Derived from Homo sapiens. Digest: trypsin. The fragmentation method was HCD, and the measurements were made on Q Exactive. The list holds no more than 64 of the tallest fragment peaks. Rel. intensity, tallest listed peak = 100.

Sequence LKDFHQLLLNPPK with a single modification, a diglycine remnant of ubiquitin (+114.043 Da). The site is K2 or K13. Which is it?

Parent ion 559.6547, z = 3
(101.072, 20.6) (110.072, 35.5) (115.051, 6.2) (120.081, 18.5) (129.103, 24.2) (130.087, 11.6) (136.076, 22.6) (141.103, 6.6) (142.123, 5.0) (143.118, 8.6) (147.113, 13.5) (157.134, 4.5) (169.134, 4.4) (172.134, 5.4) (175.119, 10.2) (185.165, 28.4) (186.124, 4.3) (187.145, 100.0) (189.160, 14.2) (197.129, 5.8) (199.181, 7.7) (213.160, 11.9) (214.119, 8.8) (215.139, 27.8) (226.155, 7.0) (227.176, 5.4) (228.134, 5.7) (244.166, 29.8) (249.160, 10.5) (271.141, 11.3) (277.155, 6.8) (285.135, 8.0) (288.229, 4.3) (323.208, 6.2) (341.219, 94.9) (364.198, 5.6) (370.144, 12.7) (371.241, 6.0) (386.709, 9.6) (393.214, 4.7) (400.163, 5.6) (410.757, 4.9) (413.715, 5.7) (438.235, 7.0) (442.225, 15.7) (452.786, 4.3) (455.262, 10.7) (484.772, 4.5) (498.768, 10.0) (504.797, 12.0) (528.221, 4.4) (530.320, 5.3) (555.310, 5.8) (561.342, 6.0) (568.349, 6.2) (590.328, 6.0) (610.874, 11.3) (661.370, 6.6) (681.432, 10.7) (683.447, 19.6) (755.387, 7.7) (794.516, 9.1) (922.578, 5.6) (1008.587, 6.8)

Putting the modification on K2 matches y2 at 244.166, y3 at 341.219 and b6^2 at 442.225; putting it on K13 does not. LK(+114.04)DFHQLLLNPPK, with K2 as the site.

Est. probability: 99%
Interpreted peaks: 147.113: y1 | 244.166: y2 | 341.219: y3 | 455.262: y4 | 228.134: y4^2 | 568.349: y5 | 681.432: y6 | 794.516: y7 | 922.578: y8 | 530.320: y9^2 | 661.370: y11^2 | 755.387: b5 | 442.225: b6^2 | 498.768: b7^2 | 555.310: b8^2 | 129.103: y1-H2O | 130.087: y1-NH3 | 226.155: y2-H2O | 323.208: y3-H2O | 438.235: y4-NH3 | 400.163: int DFH | 528.221: int DFHQ | 101.072: imm. Q | 110.072: imm. H | 120.081: imm. F